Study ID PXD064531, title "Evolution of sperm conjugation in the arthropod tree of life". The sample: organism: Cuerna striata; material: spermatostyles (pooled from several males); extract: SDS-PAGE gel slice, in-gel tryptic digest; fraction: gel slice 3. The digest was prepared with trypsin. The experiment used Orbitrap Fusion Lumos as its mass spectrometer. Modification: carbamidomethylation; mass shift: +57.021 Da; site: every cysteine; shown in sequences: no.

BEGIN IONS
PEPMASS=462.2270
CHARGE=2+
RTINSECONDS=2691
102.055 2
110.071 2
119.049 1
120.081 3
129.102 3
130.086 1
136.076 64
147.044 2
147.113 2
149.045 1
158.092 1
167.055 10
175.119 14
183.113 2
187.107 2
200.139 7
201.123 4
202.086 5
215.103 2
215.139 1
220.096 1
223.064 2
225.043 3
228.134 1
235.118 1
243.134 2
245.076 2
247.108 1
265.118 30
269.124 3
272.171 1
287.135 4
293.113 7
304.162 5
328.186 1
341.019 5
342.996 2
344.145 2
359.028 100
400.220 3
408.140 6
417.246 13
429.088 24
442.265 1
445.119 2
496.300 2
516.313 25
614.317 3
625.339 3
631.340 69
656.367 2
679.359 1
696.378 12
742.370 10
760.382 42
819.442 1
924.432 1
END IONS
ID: YEDVIER
Confidence: 99%
Elemental formula: C40H62N10O15
Calculated mass: 922.4396 Da
Mass error: -0.2 ppm
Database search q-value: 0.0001
Order not fixed by the main ion series: none
Interpreted peaks:
ion	m/z
immonium E	102.055
immonium Y	136.076
y1-NH3	158.092
y1	175.119
int. DV-CO	187.107
int. DV	215.103
int. IE-CO	215.139
int. IE	243.134
int. ED	245.076
a2	265.118
y2-NH3	287.135
b2	293.113
y2	304.162
int. DVI	328.186
int. EDV	344.145
y3-NH3	400.220
b3	408.140
y3	417.246
y4	516.313
y5-NH3	614.317
y5	631.340
y6-H2O	742.370
y6	760.382